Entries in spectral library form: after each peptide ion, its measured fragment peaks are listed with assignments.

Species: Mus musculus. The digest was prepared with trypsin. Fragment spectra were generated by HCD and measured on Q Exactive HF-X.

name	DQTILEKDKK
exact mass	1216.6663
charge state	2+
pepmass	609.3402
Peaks
84.0450 ... 23 "immonium E-H2O"
84.0814 ... 47 "immonium K-NH3"
86.0970 ... 9 "immonium L/I"
87.0797 ... 8
88.0398 ... 13 "a1"
110.0716 ... 71
129.1024 ... 100 "y1-H2O"
130.0867 ... 25 "y1-NH3"
133.0609 ... 61
147.1127 ... 60 "y1"
175.1190 ... 27
215.3684 ... 20
226.0822 ... 11 "b2-H2O"
227.0660 ... 23 "b2-NH3"
239.0948 ... 12
244.0926 ... 86 "b2"
275.2081 ... 62 "y2"
327.1297 ... 49 "b3-H2O"
345.1403 ... 53 "b3"
355.0695 ... 51
372.2247 ... 12 "y3-H2O"
390.2349 ... 12 "y3"
397.1862 ... 14
400.1938 ... 18
440.2136 ... 19 "b4-H2O"
457.2134 ... 43
486.2566 ... 10 "int LEKD"
496.2206 ... 10
501.2668 ... 7 "int EKDK"
518.3276 ... 19 "y4"
542.8232 ... 8 "y9-H2O^2"
543.3162 ... 13 "y9-NH3^2"
554.8074 ... 7
600.3369 ... 22 "parent-H2O^2"
647.3730 ... 17 "y5"
700.3792 ... 8
702.0641 ... 5
705.3478 ... 14
760.4556 ... 65 "y6"
771.3763 ... 5
804.4118 ... 11
828.4723 ... 5
873.5399 ... 34 "y7"
922.3604 ... 5
932.4705 ... 6
943.4739 ... 26 "b8"
974.5866 ... 53 "y8"
1028.3718 ... 4
1039.4020 ... 4
1071.5665 ... 6 "b9"
//
Confidence: 99%

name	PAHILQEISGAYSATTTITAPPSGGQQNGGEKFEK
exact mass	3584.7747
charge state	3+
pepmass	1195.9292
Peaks
251.1505 ... 1 "int HI"
298.1768 ... 2
300.3334 ... 1
306.1553 ... 11 "b3"
350.1814 ... 3
391.2451 ... 3 "a4"
399.2249 ... 1
419.2390 ... 12 "b4"
423.2252 ... 2 "y3"
450.7211 ... 6
504.3318 ... 1 "a5"
532.3245 ... 9 "b5"
551.3193 ... 2 "y4"
640.8326 ... 1 "b12^2"
660.3833 ... 6 "b6"
664.8213 ... 1
675.8510 ... 1
684.3600 ... 2 "b13^2"
740.3672 ... 69
780.3747 ... 53 "y15^2"
815.8920 ... 6 "y16^2"
853.4289 ... 12
862.4349 ... 10 "b17-H2O^2"
902.5112 ... 13 "b8"
969.5018 ... 8 "b19-H2O^2"
989.5406 ... 6 "b9"
1001.4444 ... 8
1058.9602 ... 13
1063.0852 ... 6
1197.5872 ... 17
1252.5264 ... 3
1258.5662 ... 3
1278.6021 ... 3 "y12"
1280.6599 ... 9 "b12"
1342.6351 ... 4 "y27^2"
1343.6359 ... 4
1365.6322 ... 4 "y13"
1367.6725 ... 4 "b13"
1399.6790 ... 4
1423.1160 ... 41
1423.6129 ... 100
1462.6963 ... 15 "y14"
1542.7286 ... 7 "y15-NH3"
1559.7450 ... 97 "y15"
1584.7521 ... 9
1622.8151 ... 2 "b16-H2O"
1630.7789 ... 12 "y16"
1640.8186 ... 2 "b16"
1641.7954 ... 3
1706.7723 ... 2
1731.8302 ... 18 "y17"
1742.8502 ... 2
1837.9283 ... 2 "b18-NH3"
1844.9103 ... 4 "y18"
1854.9457 ... 2 "b18"
1937.9926 ... 2 "b19-H2O"
1945.9319 ... 3 "y19"
1946.9611 ... 3
1956.0132 ... 2 "b19"
2009.0554 ... 5 "b20-H2O"
2027.0482 ... 10 "b20"
2148.0542 ... 2 "y21"
2685.1584 ... 1
2686.1528 ... 2
//
Confidence: 99%

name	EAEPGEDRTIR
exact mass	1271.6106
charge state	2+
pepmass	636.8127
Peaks
102.0554 ... 14 "a1"
110.0716 ... 31
127.0865 ... 16 "int PG-CO"
129.1025 ... 24
155.0815 ... 20 "int PG"
175.1192 ... 54 "y1"
201.0873 ... 18 "b2"
209.1395 ... 13
223.1555 ... 12
237.1350 ... 10
256.1290 ... 14
273.1797 ... 17
309.1591 ... 4
323.1717 ... 6
330.1273 ... 6 "b3"
330.6927 ... 9 "y5^2"
389.2505 ... 5 "y3"
399.1506 ... 14 "int PGED"
463.2532 ... 3
463.7368 ... 26 "y8-NH3^2"
472.2521 ... 100 "y8^2"
505.2569 ... 5
536.7730 ... 9 "y9^2"
545.3515 ... 14 "y4"
551.7740 ... 7
572.2922 ... 27 "y10^2"
627.8077 ... 93 "parent-H2O^2"
724.3530 ... 3
728.2714 ... 3 "b7"
729.3332 ... 3
744.3633 ... 3
748.3808 ... 6
787.4106 ... 3
811.3960 ... 3
819.4180 ... 11
829.4186 ... 3 "y7-NH3"
830.4111 ... 3
842.3800 ... 10
926.4691 ... 20 "y8-NH3"
930.4492 ... 4
943.4970 ... 6 "y8"
948.4608 ... 13
959.4052 ... 5
1019.4948 ... 11
1023.4074 ... 4
1035.5233 ... 5
1071.5085 ... 3
1098.5024 ... 10 "b10"
1099.5280 ... 3
1120.5437 ... 12
//
Confidence: 99%